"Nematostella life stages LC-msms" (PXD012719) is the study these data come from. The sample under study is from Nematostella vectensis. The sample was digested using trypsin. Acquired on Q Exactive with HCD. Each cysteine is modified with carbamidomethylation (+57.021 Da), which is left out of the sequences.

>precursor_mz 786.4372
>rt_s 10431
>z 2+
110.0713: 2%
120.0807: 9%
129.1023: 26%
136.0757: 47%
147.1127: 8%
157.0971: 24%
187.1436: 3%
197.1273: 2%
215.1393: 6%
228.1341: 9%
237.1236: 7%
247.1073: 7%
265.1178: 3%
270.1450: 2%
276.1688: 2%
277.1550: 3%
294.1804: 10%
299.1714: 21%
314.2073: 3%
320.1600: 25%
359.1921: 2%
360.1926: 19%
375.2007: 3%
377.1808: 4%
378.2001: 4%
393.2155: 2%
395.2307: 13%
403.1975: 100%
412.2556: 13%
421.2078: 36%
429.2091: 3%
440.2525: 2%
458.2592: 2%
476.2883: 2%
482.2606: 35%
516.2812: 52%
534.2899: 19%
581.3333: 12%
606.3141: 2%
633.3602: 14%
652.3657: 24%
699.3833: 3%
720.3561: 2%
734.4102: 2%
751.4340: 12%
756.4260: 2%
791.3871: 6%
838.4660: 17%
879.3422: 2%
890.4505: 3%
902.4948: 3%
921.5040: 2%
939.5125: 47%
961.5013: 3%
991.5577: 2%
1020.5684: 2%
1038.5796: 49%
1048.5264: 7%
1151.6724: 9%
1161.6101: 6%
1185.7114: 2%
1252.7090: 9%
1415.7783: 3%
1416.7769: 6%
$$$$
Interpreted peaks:
147.1127 y1 +K
294.1804 y2 +F
395.2307 y3 +T
482.2606 y4 +S
581.3333 y5 +V
652.3657 y6 +A
751.4340 y7 +V
838.4660 y8 +S
939.5125 y9 +T
1038.5796 y10 +V
1151.6724 y11 +L
1252.7090 y12 +T
1415.7783 y13 +Y
157.0971 b1 +(carb)-L
320.1600 b2 +Y
421.2078 b3 +T
534.2899 b4 +L
633.3602 b5 +V
734.4102 b6 +T
276.1688 y2-H2O
277.1550 y2-NH3
378.2001 y3-NH3
921.5040 y9-H2O
1020.5684 y10-H2O
699.3833 y13-H2O²⁺
403.1975 b3-H2O
516.2812 b4-H2O
902.4948 b8-H2O
129.1023 a1
393.2155 a3
187.1436 internal TL-CO
197.1273 internal TL-H2O
215.1393 internal TL
237.1236 internal YT-CO
247.1073 internal YT-H2O
265.1178 internal YT
314.2073 internal TLV
359.1921 internal TSVA
120.0807 imm F
136.0757 imm Y
Suggested sequence: (carb)-LYTLVTSVAVSTFK (prob. 0.90)
Chemical formula: C73H118N16O22
Calculated mass: 1570.8607 Da
Precursor error: -0.5 ppm
Explained intensity: 84%
Cleavages seen: 13 of 13
Observed mass: 1570.860 Da
Order not fixed by the main ion series: none